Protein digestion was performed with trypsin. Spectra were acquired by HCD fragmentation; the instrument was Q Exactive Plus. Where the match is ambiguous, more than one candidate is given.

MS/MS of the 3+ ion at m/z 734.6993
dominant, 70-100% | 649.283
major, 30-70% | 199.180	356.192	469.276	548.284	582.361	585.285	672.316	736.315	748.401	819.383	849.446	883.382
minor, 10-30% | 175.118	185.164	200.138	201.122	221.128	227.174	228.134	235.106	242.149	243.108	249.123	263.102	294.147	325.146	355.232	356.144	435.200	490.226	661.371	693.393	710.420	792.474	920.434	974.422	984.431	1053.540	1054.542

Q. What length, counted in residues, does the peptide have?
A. 18 amino acid residues.

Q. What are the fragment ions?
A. 649.283 -> y5 | 736.315 -> y6 | 585.285 -> y5-CH4SO | 883.382 -> y7 | 199.180 -> a2 | 672.316 -> y6-CH4SO | 356.192 -> internal-LQN | 469.276 -> b4 | 819.383 -> y7-CH4SO | 582.361 -> b5 | 294.147 -> y2 | 263.102 -> internal-FD | 221.128 -> internal-FT-CO | 984.431 -> y8 | 235.106 -> internal-FS | 227.174 -> b2 | 920.434 -> y8-CH4SO | 710.420 -> b6 | 243.108 -> internal-QN | 242.149 -> internal-LQ | 325.146 -> y5 2+ | 200.138 -> internal-NI-CO | 228.134 -> internal-NI | 356.144 -> internal-PEE | 249.123 -> internal-FT | 490.226 -> internal-QVFD | 355.232 -> b3 | 693.393 -> b6-NH3

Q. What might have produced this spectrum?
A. ILQNIQVFDFTFSPEEM(ox)K (99%)

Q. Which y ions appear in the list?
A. y2, y5, y6, y7 and y8.